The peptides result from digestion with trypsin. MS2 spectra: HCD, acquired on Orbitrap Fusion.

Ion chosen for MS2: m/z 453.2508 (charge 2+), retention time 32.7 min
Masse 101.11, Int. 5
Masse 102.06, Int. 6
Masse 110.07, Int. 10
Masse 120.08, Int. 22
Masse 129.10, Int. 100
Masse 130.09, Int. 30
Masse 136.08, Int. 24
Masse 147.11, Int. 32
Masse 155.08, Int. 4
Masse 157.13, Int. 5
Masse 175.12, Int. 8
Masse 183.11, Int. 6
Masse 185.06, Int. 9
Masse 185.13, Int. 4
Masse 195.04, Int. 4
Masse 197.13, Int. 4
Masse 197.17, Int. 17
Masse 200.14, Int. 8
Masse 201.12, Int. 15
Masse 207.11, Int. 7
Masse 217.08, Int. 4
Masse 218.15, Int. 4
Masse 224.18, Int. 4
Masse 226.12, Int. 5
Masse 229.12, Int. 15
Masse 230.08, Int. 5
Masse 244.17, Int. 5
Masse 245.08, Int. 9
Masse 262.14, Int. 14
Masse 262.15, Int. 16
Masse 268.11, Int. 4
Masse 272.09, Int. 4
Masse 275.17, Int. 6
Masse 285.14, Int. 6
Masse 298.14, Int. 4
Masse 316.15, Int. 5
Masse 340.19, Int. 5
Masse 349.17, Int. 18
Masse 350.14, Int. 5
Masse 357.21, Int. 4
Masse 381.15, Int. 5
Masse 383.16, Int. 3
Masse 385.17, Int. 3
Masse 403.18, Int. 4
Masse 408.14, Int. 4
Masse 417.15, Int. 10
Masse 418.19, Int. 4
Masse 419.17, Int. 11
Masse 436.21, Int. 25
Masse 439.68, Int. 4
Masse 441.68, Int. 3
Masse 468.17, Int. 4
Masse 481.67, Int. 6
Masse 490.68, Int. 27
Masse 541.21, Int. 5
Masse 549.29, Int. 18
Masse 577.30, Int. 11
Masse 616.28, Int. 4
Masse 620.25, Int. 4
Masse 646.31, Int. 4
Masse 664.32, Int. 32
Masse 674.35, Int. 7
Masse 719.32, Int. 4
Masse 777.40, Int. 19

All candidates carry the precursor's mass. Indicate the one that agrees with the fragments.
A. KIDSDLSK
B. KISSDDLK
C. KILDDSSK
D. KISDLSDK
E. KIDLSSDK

Answer: E
The b and y ions that match come to 5 for A, 4 for B, 4 for C, 5 for D and 8 for E.

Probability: 99%
Annotated peaks:
* 101.11 = a1
* 129.10 = y1-H2O
* 130.09 = y1-NH3
* 147.11 = y1
* 224.18 = b2-H2O
* 262.14 = y2
* 298.14 = int DLS-H2O
* 316.15 = int DLS
* 340.19 = b3-NH3
* 349.17 = y3
* 357.21 = b3
* 403.18 = int DLSS
* 418.19 = y4-H2O
* 436.21 = y4
* 549.29 = y5
* 646.31 = y6-H2O
* 664.32 = y6
* 777.40 = y7